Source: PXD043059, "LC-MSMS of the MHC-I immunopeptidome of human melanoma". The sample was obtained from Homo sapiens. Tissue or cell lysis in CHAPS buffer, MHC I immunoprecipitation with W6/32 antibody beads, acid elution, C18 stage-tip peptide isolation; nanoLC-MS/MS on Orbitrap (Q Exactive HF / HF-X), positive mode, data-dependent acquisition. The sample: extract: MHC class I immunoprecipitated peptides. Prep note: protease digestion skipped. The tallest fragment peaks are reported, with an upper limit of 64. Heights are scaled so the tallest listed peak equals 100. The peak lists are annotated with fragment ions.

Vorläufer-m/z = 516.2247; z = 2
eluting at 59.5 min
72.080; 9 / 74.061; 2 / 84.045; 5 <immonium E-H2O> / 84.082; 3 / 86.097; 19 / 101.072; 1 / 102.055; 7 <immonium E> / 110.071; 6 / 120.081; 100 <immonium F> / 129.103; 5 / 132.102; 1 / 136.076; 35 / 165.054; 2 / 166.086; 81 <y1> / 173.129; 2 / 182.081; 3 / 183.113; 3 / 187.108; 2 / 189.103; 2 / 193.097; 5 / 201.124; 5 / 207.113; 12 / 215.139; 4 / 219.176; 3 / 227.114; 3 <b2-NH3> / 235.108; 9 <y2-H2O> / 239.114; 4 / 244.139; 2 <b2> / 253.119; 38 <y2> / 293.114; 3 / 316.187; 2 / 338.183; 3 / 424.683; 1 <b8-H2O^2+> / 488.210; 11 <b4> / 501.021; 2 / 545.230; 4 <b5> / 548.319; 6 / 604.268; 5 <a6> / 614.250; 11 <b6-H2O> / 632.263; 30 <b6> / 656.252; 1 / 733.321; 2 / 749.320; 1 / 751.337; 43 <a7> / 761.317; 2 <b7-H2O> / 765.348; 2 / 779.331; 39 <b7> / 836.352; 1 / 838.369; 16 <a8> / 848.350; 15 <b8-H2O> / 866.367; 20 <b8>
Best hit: SREDGSFSF (near certain)
Modified residues: none
Precursor error: -0.7 ppm
Backbone bonds with an ion: 6 of 8
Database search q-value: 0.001
Measured neutral mass: 1030.435 Da
Stretches of unproven order: S1-R2, E3-D4